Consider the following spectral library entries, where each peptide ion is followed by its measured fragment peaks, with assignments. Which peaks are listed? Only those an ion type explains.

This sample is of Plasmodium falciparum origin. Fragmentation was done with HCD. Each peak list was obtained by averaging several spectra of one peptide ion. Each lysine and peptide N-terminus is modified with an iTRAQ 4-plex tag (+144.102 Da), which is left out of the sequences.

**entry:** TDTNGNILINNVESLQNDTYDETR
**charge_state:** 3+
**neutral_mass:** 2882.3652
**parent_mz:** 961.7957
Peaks
136.076 / 3225 = imm(Y)
145.108 / 2076 = whole tag
175.119 / 2771 = y1
201.124 / 1260 = int. SL
214.119 / 916 = int. NV
228.135 / 1711 = int. NI
229.093 / 2424 = int. NN
230.077 / 1238 = int. ND
276.167 / 3025 = y2
328.162 / 1058 = int. NNV
405.210 / 2888 = y3
520.238 / 1101 = y4
576.276 / 1196 = b4
633.298 / 1401 = b5
719.346 / 985 = a6
747.341 / 10000 = b6
784.349 / 2739 = y6
832.431 / 1285 = a7
860.425 / 7568 = b7
973.510 / 4119 = b8
1013.419 / 1628 = y8
1086.595 / 923 = b9
1141.476 / 974 = y9
1341.592 / 1111 = y11
1470.634 / 996 = y12
Chance of being right: 99%

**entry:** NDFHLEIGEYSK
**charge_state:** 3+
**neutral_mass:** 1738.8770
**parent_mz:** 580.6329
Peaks
102.055 / 1296 = imm(E)
110.072 / 8081 = imm(H)
136.076 / 4688 = imm(Y)
145.109 / 2369 = whole tag
187.072 / 672 = int. GE
215.140 / 1316 = int. LE-CO
243.135 / 1225 = int. LE
285.137 / 642 = int. FH
291.217 / 9419 = y1
329.659 / 10000 = b4^2
374.182 / 3684 = b2
378.250 / 5381 = y2
386.202 / 3093 = b5^2
450.724 / 5396 = b6^2
493.257 / 861 = a3
521.252 / 5762 = b3
541.315 / 3313 = y3
630.317 / 1589 = a4
658.312 / 4390 = b4
670.358 / 892 = y4
727.380 / 4353 = y5
840.465 / 1414 = y6
969.508 / 671 = y7
Chance of being right: 99%

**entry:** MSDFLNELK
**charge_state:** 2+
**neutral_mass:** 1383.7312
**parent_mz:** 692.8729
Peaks
145.109 / 3597 = whole tag
291.215 / 10000 = y1
404.299 / 4472 = y2
478.208 / 7722 = b3
625.276 / 2507 = b4
647.382 / 2388 = y4
684.360 / 1242 = prec-NH3^2
760.470 / 1279 = y5
907.536 / 2058 = y6
Chance of being right: 99%

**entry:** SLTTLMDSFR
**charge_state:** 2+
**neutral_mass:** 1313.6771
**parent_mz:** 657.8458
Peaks
145.108 / 5547 = whole tag
158.093 / 1597 = y1-NH3
175.119 / 5674 = y1
204.146 / 2209 = a1
215.140 / 1495 = int. LT
232.142 / 5415 = b1
305.162 / 1132 = y2-NH3
317.232 / 958 = a2
322.188 / 1003 = y2
345.226 / 1949 = b2
409.221 / 10000 = y3
428.264 / 1940 = b3-H2O
446.274 / 928 = b3
524.248 / 1048 = y4
529.313 / 1638 = b4-H2O
547.323 / 1100 = b4
642.398 / 999 = b5-H2O
655.289 / 1577 = y5
660.408 / 985 = b5
768.373 / 1755 = y6
869.421 / 2549 = y7
970.469 / 3096 = y8
1083.553 / 2245 = y9
Chance of being right: 99%

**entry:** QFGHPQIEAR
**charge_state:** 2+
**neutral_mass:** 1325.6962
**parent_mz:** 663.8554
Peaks
102.055 / 421 = imm(E)
110.072 / 2683 = imm(H)
145.109 / 3735 = whole tag
158.093 / 604 = y1-NH3
175.119 / 3301 = y1
226.119 / 1263 = int. PQ
229.130 / 393 = y2-NH3
246.157 / 4392 = y2
273.168 / 2595 = b1
375.199 / 544 = y3
420.219 / 605 = b6^2
468.247 / 547 = b7-NH3^2
476.761 / 348 = b7^2
477.259 / 1814 = b3
488.284 / 460 = y4
586.324 / 3142 = a4
614.318 / 2671 = b4
616.342 / 331 = y5
655.341 / 2400 = prec-NH3^2
696.370 / 881 = y6-NH3
713.395 / 10000 = y6
839.430 / 487 = b6
850.455 / 1492 = y7
907.476 / 3540 = y8
1054.545 / 5332 = y9
1081.550 / 616 = b8
Chance of being right: 99%